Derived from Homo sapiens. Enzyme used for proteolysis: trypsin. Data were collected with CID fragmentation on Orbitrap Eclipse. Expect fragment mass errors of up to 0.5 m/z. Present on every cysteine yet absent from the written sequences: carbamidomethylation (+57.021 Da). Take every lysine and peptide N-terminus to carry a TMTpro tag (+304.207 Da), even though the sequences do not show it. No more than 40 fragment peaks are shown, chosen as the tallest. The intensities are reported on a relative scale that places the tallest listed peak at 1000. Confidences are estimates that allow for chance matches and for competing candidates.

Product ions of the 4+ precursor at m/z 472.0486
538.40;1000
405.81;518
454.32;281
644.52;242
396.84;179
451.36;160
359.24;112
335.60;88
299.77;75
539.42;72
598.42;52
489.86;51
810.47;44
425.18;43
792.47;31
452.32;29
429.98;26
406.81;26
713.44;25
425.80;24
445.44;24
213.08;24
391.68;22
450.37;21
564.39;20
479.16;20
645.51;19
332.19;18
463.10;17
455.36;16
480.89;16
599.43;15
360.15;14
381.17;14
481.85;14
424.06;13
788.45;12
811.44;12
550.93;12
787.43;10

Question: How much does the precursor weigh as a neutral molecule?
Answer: 1884.165 Da [(m/z − 1.00728) × 4].

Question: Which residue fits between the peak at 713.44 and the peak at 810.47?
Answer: The separation is 97.03, consistent with proline (P) at residue mass 97.05.

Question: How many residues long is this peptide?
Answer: Number of residues: 9.

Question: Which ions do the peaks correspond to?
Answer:
451.36 y1 +K
598.42 y2 +F
299.77 y2(2+)
713.44 y3 +D
810.47 y4 +P
405.81 y4(2+)
489.86 y6(2+) +PA
454.32 b3(2+) +IGK
538.40 b5(2+) +PA
644.52 b7(2+) +PD
792.47 y4-18
396.84 y4-18(2+)
452.32 y1+i
599.43 y2+i
811.44 y4+i

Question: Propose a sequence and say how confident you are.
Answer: IGKPAPDFK
Confidence: very strong, 99%

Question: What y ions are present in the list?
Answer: y1, y2, y3, y4 and y6.

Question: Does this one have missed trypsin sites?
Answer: The peptide contains none.

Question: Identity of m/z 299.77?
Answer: The annotation at m/z 299.77 is y2(2+), which stands for the last 2 residues (FK), charge 2+.